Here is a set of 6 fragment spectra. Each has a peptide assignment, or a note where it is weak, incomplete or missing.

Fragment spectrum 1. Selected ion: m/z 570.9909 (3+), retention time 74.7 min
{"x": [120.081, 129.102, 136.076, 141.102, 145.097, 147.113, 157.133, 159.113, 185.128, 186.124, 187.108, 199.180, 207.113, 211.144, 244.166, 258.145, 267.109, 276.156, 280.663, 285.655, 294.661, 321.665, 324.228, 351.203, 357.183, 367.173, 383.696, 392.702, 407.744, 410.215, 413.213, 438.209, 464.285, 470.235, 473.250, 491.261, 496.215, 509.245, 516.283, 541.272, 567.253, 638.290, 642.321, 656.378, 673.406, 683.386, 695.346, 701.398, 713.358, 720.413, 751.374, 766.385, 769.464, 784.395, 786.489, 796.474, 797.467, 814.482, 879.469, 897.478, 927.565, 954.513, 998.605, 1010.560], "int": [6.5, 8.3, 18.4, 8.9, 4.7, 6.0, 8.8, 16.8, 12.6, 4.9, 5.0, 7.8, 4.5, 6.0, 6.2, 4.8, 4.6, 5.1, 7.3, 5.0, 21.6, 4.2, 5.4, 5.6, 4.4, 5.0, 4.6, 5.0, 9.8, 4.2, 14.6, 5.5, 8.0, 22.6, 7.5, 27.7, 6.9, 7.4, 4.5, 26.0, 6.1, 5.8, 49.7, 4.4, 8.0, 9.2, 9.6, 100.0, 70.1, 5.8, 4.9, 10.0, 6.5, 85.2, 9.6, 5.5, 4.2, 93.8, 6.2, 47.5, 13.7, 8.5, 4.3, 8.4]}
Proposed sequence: [+57.0215]-KGFTPLILAATAGHEK (0.55) / K[+57.0215]GFTPLILAATAGHEK (0.15) / another sequence or form (0.30)
The peaks do not settle the modification site.
Peak annotations for the first candidate: 701.398 b6, 814.482 b7, 784.395 y8, 713.358 y7, 642.321 y6, 897.478 y9, 491.261 b4, 541.272 y5, 470.235 y4, 294.661 b5²⁺, 413.213 y3, 927.565 b8, 185.128 int LA, 766.385 y8-H2O, 407.744 b7²⁺, 786.489 a7, 695.346 y7-H2O, 683.386 b6-H2O, 157.133 int LA-CO, 1010.560 y10, 129.102 y1-H2O, 673.406 a6, 464.285 b8²⁺, 473.250 b4-H2O, 120.081 immonium F, 879.469 y9-H2O, 211.144 int PL, 147.113 y1, 351.203 b6²⁺, 796.474 b7-H2O, 324.228 int PLI, 276.156 y2, 367.173 int TAGH, 392.702 y8²⁺, 285.655 b5-H2O²⁺, 186.124 b1, 258.145 y2-H2O, 383.696 y8-H2O²⁺, 267.109 int HE, 207.113 y3²⁺, 357.183 y7²⁺, 998.605 b9, 321.665 y6²⁺

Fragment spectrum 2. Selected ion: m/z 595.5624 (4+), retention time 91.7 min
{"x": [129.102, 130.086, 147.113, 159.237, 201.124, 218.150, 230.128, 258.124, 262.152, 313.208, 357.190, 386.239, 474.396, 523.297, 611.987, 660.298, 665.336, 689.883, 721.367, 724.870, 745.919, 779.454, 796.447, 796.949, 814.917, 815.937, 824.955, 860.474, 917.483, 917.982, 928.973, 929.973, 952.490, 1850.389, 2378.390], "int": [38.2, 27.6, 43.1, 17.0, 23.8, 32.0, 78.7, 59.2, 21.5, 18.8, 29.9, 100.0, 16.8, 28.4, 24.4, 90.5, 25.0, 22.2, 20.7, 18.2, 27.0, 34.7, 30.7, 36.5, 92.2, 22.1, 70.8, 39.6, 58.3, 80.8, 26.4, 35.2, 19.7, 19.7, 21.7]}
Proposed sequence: QFVTS[-18.0106]DAGTIIRELDVEHPAAK (0.65) / QFVT[-18.0106]SDAGTIIRELDVEHPAAK (0.15) / QFVTSD[-18.0106]AGTIIRELDVEHPAAK (0.05)
The peaks do not settle the modification site.
From protein: T-complex protein 1 subunit theta (LOC113498305, A0A7E5W0E1)
Peak annotations for the first candidate: 386.239 y4, 814.917 b15²⁺, 660.298 b6, 917.982 y17²⁺, 824.955 y15²⁺, 258.124 b2-H2O, 147.113 y1, 860.474 y16²⁺, 129.102 y1-H2O, 796.949 y14²⁺ isotope, 218.150 y2, 796.447 y14²⁺, 357.190 b3-H2O, 523.297 y5, 130.086 y1-NH3, 745.919 y13²⁺, 928.973 b17²⁺, 665.336 b18³⁺, 201.124 y2-NH3, 262.152 y5²⁺, 721.367 b20³⁺, 952.490 y18²⁺

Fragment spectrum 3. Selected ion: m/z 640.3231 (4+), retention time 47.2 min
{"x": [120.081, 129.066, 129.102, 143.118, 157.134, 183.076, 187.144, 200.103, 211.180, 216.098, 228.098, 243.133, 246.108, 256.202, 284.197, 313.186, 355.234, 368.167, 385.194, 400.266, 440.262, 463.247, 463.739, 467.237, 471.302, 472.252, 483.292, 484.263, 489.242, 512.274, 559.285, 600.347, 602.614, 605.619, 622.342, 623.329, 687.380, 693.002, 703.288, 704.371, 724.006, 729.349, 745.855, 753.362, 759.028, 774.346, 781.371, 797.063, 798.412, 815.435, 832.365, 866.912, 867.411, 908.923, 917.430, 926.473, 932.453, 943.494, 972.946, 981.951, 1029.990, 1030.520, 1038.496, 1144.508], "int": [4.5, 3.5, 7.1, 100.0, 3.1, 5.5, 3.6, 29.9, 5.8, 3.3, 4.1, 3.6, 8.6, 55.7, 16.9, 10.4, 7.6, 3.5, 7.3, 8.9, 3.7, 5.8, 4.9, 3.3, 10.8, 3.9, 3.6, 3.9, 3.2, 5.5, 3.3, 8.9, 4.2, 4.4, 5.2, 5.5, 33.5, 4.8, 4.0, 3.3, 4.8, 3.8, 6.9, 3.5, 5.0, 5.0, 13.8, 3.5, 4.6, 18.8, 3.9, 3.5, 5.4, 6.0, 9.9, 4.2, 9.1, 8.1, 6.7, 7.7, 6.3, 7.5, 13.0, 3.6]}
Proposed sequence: [+57.0215]-ILAQLETGKGDDETSQQSEAPRK (0.65) / another sequence or form (0.35)
Peak annotations: 143.118 a1, 256.202 a2, 687.380 y6, 200.103 int AQ, 815.435 y7, 284.197 b2, 1038.496 y19²⁺, 471.302 y4, 313.186 int LAQ, 917.430 y17²⁺, 600.347 y5, 400.266 y3, 943.494 y8, 981.951 y18²⁺, 355.234 b3, 1030.520 y9, 129.102 y1-H2O, 972.946 y18-H2O²⁺, 1029.990 y19-NH3²⁺, 908.923 y17-NH3²⁺, 463.247 y8-H2O²⁺, 867.411 y16²⁺ isotope, 759.028 y21³⁺, 774.346 y14²⁺, 463.739 y8-NH3²⁺, 798.412 y7-NH3, 926.473 y8-NH3, 472.252 y8²⁺, 243.133 int LE, 483.292 b4, 866.912 y16²⁺, 216.098 int SQ

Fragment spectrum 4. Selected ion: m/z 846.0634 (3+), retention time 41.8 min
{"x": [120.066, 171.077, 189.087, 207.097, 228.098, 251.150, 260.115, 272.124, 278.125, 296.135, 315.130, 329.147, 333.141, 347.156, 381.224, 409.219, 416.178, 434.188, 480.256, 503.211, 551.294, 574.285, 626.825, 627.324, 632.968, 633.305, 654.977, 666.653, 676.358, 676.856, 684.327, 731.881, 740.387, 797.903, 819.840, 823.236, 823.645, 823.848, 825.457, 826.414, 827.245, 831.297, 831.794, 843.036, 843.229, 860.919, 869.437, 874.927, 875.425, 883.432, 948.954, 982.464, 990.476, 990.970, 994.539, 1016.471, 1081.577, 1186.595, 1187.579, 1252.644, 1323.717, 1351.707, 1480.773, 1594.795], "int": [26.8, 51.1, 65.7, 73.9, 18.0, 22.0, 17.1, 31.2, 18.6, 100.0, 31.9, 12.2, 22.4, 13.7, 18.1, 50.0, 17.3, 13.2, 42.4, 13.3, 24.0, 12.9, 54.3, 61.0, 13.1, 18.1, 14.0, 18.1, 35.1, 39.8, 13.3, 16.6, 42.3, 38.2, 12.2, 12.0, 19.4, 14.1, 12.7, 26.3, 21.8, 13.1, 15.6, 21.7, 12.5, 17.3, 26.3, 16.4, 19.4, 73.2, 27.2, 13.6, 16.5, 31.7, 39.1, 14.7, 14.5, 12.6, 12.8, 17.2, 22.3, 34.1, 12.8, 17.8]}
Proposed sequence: ASHLAATRSVSGNVQN[+0.9840]GNMTSSGTST (0.99)
Modified residues: deamidation on N16
Bonds covered: 15 of 25
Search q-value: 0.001
From protein: Mediator of RNA polymerase II transcription subunit 11 (LOC113506954, A0A7E5WXN1)
Residues whose order the peaks leave open: A1-H3, T7-V10, G12-N13, T20-T24
Peak annotations: 296.135 b3, 207.097 y2, 883.432 b18²⁺, 189.087 y2-H2O, 627.324 b13²⁺ isotope, 626.825 b13²⁺, 409.219 b4, 480.256 b5, 740.387 b15²⁺, 676.856 b14²⁺ isotope, 994.539 b10, 797.903 b16²⁺, 676.358 b14²⁺, 1351.707 b14, 990.970 b20-NH3²⁺, 948.954 b19²⁺, 120.066 y1, 826.414 b17²⁺, 551.294 b6, 333.141 int TSSG, 1323.717 a14, 251.150 int HL, 875.425 b18-NH3²⁺ isotope, 278.125 b3-H2O, 381.224 a4, 1594.795 b16, 1252.644 b13, 731.881 b15-NH3²⁺, 990.476 b20-H2O²⁺, 874.927 b18-NH3²⁺, 1081.577 b11, 347.156 y4-H2O, 434.188 y5-H2O

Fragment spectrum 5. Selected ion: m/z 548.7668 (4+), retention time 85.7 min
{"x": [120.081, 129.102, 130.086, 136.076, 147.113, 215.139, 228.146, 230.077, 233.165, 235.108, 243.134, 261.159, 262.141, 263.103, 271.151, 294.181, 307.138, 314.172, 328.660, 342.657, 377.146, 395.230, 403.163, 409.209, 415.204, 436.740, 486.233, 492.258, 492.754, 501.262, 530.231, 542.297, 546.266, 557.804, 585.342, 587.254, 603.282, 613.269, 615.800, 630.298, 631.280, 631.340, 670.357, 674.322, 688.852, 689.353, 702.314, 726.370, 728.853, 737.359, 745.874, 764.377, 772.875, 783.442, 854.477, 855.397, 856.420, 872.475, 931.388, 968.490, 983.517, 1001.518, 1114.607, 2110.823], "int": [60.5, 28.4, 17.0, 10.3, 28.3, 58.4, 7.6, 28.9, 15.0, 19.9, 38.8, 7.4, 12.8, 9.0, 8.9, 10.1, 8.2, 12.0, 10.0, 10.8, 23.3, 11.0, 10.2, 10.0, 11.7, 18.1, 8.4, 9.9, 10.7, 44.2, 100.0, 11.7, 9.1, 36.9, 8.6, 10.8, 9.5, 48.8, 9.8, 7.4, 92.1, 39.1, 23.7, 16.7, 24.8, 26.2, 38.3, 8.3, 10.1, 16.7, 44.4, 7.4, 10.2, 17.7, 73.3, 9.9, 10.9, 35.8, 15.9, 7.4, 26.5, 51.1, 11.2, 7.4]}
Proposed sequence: [+43.0058]-ARSGDTANDFIEGLRHFDK (0.85) / another sequence or form (0.15)
Modified residues: carbamylation on the N-terminus
Bonds covered: 14 of 18
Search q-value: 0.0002
From protein: Myosin-2 essential light chain isoform X1 (LOC113506308, A0A7E5WVS6)
Residues whose order the peaks leave open: A1-R2, S3-G4, G13-R15
Peak annotations: 530.231 b5, 631.280 b6, 120.081 immonium F, 215.139 int IE-CO, 1001.518 y8, 613.269 b6-H2O, 745.874 y12²⁺, 501.262 y8²⁺, 631.340 y10²⁺, 243.134 int IE, 702.314 b7, 557.804 y9²⁺, 872.475 y7, 230.077 int ND, 129.102 y1-H2O, 147.113 y1, 689.353 y11²⁺ isotope, 688.852 y11²⁺, 377.146 int NDF, 235.108 int DF-CO, 436.740 y7²⁺, 130.086 y1-NH3, 737.359 y12-NH3²⁺, 674.322 a7, 931.388 b9, 233.165 int FI-CO, 262.141 y2, 415.204 b4, 1114.607 y9, 342.657 b7-H2O²⁺, 492.754 y8-NH3²⁺, 772.875 y13-NH3²⁺, 409.209 y3, 492.258 y8-H2O²⁺, 603.282 a6, 546.266 y4, 263.103 int DF, 271.151 b2, 307.138 b6-H2O²⁺, 261.159 int FI

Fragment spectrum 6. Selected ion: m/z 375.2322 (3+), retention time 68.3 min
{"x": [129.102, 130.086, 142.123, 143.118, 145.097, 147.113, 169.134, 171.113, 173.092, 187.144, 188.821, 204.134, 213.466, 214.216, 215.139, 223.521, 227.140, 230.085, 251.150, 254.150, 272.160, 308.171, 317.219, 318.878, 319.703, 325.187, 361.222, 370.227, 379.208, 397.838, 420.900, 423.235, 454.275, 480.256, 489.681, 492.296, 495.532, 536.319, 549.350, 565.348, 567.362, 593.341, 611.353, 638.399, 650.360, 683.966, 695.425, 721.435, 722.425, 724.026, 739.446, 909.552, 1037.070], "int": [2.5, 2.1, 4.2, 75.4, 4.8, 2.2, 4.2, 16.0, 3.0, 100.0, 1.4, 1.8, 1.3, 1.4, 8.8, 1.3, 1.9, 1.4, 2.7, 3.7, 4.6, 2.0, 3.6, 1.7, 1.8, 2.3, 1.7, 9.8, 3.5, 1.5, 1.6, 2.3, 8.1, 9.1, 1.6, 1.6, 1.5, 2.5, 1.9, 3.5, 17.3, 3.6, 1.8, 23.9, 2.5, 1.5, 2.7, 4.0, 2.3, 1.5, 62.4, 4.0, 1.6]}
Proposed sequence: TLGITALH[+57.0215]IK (0.50) / another sequence or form (0.50)
Peak annotations: 187.144 a2, 143.118 int LG-CO, 739.446 y6, 638.399 y5, 567.362 y4, 171.113 int LG, 370.227 y6²⁺, 480.256 int TALH[+57.0215], 215.139 b2, 454.275 y3, 145.097 int TA-CO, 272.160 b3, 909.552 y8, 721.435 y6-H2O, 254.150 b3-H2O, 379.208 int ALH[+57.0215], 173.092 int TA, 129.102 y1-H2O, 722.425 y6-NH3, 147.113 y1, 130.086 y1-NH3, 308.171 int LH[+57.0215], 549.350 y4-H2O, 319.703 y5²⁺, 361.222 y6-H2O²⁺, 492.296 int ALH[+57.0215]I

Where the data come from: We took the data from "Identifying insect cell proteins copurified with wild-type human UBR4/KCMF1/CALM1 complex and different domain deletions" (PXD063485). Source species: Trichoplusia ni. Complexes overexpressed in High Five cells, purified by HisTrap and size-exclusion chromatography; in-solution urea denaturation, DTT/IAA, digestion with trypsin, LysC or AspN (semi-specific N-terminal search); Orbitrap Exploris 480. Experimental condition: strain: High Five cells; material: purified recombinant human UBR4/KCMF1/CALM1 complex with copurified insect proteins; extract: HisTrap affinity and size-exclusion purification. Digestion enzyme: trypsin. Mass spectrometer Orbitrap Exploris 480, fragmentation HCD.